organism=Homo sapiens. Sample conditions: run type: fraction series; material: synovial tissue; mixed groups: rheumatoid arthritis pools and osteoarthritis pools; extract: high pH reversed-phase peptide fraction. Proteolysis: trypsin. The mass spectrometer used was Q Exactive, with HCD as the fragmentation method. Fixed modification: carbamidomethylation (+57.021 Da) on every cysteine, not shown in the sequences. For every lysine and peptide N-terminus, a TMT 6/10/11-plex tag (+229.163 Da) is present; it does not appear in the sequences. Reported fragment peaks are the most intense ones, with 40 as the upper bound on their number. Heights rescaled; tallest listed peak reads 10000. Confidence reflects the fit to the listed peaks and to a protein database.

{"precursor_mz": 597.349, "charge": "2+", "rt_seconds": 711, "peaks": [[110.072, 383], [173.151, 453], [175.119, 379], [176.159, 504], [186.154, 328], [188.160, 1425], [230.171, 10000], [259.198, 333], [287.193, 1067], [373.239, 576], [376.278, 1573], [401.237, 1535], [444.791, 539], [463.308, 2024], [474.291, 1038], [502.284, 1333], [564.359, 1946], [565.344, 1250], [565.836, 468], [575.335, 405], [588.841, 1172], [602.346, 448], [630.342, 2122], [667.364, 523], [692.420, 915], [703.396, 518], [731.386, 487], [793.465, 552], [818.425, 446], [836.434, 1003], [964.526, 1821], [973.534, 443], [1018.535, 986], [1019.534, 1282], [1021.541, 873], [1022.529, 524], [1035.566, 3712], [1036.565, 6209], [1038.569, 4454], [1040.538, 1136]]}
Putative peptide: GNTQTSK
Chance of being right: 99%
Modifications: only the fixed ones; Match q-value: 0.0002; From protein: Rab3 GTPase-activating protein non-catalytic subunit (RAB3GAP2, Q9H2M9); Organism: Homo sapiens; Observed mass: 1192.683 Da
Annotated peaks:
* 376.278 = y1 +K
* 463.308 = y2 +S
* 564.359 = y3 +T
* 692.420 = y4 +Q
* 793.465 = y5 +T
* 287.193 = b1 +G
* 401.237 = b2 +N
* 502.284 = b3 +T
* 630.342 = b4 +Q
* 731.386 = b5 +T
* 818.425 = b6 +S
* 259.198 = a1
* 373.239 = a2
* 474.291 = a3
* 602.346 = a4
* 703.396 = a5
* 588.841 = precursor-NH3 2+
* 230.171 = cleaved tag